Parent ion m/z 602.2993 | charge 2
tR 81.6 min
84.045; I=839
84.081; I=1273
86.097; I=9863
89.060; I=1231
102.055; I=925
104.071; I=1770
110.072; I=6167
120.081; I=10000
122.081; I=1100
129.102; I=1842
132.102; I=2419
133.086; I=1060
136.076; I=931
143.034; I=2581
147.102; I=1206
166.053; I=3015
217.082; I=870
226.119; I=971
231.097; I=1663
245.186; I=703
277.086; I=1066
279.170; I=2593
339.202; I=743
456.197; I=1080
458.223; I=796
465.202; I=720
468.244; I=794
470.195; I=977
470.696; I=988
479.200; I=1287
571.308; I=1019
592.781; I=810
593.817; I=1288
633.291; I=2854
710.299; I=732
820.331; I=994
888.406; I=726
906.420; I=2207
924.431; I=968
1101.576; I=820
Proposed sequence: TELNLPQLEM[Oxidation]
Assignment confidence: strong
Competing matches: none
Error: -1.0 ppm
Share of listed intensity explained: 32%
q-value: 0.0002
Protein match: Prefoldin subunit 5 (PFDN5, Q99471)
Order not fixed by the main ion series: T1-E2, L3-N4, P6-E9
Matched peaks:
- 166.053: y1
- 633.291: y5
- 231.097: b2
- 458.223: b4
- 571.308: b5
- 277.086: y2-H2O
- 339.202: int. LPQ
- 468.244: int. PQLE
- 84.045: immonium E-H2O
- 86.097: immonium L/I
- 102.055: immonium E

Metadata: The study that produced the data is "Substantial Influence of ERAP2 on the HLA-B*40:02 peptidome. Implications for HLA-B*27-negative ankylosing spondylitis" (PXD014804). Sample origin: Homo sapiens. Recorded for this sample: strain: HMy2.C1R transfected with HLA-B*40:02; material: B lymphoblastoid cells; extract: HLA class I-bound peptides (W6/32 immunoaffinity, acid elution). No protease was added before measurement. Instrument used: Q Exactive. Fragmentation used: HCD.